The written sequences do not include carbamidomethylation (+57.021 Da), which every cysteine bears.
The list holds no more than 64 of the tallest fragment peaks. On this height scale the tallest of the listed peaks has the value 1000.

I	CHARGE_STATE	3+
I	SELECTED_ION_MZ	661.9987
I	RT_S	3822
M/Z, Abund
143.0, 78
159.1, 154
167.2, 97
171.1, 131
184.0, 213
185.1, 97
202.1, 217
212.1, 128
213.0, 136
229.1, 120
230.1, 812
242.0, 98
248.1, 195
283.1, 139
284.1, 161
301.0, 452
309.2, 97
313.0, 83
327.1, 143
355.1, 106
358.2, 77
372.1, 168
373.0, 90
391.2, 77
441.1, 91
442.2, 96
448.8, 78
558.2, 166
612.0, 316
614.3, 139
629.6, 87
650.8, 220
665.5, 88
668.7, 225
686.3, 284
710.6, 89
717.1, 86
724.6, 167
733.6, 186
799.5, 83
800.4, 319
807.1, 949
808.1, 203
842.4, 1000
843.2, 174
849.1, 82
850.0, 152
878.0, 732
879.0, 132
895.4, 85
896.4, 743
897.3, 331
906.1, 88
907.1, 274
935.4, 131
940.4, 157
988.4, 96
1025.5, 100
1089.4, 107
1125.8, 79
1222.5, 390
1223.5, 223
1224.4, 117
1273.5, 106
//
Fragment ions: b2-NH3 = 213.0; b2 = 230.1; y2 = 248.1; b3-H2O = 283.1; b3-NH3 = 284.1; b3 = 301.0; b4 = 372.1; y7-H2O++ = 391.2; y8++ = 448.8; y4 = 558.2; y11++ = 612.0; y12++ = 668.7; y6 = 686.3; y13++ = 733.6; y14++ = 807.1; y15++ = 842.4; y16++ = 878.0; y8 = 896.4; y8 isotope = 897.3; y17++ = 935.4; y11 = 1222.5; y11 isotope = 1223.5
Proposed peptide: NDAAFENPTKPIGAFYTK [99%]
Chemical formula: C91H134N22O28; Calculated mass: 1982.9738 Da; Precursor mass error: +0.2 ppm; Intensity explained: 60%; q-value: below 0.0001; From protein: Carbamate kinase (arcC, D6GSH7); Protein positions: 117-134; Species: Filifactor alocis; Precursor neutral mass: 1982.974 Da

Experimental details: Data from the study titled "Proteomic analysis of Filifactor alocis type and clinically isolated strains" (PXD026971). Sample: Filifactor alocis. The sample: material: cells; medium: fastidious anaerobe agar; time: 3 days; extract: tryptic digest (PreOmics iST). Proteins were subjected to digestion with trypsin. Precursors were fragmented using HCD; instrument: Orbitrap Fusion. Low-resolution MS/MS; allow 0.5 m/z on fragment masses.